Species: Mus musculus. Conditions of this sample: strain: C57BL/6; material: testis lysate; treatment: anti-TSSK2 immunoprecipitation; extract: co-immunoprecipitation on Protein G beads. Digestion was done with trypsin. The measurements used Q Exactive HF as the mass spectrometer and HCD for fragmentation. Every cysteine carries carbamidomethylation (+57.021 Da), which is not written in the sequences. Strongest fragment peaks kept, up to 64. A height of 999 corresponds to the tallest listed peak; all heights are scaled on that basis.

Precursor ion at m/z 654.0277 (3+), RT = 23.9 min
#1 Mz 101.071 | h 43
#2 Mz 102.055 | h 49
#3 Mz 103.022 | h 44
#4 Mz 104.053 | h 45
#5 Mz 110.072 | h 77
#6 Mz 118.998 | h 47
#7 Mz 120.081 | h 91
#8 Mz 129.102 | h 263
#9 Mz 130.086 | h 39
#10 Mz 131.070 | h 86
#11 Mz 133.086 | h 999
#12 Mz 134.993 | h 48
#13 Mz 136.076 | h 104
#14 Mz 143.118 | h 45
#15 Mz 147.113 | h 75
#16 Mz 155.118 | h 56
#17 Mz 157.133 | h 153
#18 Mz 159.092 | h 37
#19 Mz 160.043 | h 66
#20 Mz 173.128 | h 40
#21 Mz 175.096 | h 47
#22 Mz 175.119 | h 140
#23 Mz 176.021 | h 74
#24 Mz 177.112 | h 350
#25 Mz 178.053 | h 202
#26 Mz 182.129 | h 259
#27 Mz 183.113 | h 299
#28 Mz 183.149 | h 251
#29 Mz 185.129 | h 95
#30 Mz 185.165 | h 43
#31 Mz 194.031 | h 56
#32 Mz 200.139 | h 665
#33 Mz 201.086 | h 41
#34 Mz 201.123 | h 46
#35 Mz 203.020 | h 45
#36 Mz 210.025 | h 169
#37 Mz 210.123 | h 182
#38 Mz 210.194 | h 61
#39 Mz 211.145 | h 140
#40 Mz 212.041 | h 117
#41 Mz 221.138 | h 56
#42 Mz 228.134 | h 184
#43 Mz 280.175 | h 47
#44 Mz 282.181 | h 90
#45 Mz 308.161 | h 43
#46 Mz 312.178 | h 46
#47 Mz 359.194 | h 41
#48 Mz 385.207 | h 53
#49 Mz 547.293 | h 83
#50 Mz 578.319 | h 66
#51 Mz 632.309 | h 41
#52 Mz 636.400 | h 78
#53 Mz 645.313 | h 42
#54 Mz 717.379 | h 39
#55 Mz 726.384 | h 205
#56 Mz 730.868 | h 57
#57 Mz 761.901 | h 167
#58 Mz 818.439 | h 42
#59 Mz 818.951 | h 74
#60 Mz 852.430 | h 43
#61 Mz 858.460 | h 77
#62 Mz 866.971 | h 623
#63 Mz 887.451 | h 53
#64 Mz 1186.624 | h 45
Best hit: QVPIAPLHLSLEDRSER (fairly high)
PTMs: none | Chemical formula: C85H142N26O27 | Calculated mass: 1959.0538 Da | Mass error: +3.8 ppm | Explained intensity: 35% | Bonds covered: 6 of 16 | Precursor neutral mass: 1959.061 Da | Residues the ladder does not order: Q1-V2, P6-D13, R14-E16
Assignments: [(175.119, "y1"), (547.293, "y4"), (726.384, "y12++"), (761.901, "y13++"), (818.439, "y14++"), (866.971, "y15++"), (578.319, "y15+++"), (228.134, "b2"), (717.379, "y12-H2O++"), (858.460, "y15-NH3++"), (210.123, "b2-H2O"), (308.161, "b3-NH3"), (101.071, "a1"), (200.139, "a2"), (282.181, "PIA internal"), (102.055, "imm(E)"), (110.072, "imm(H)")]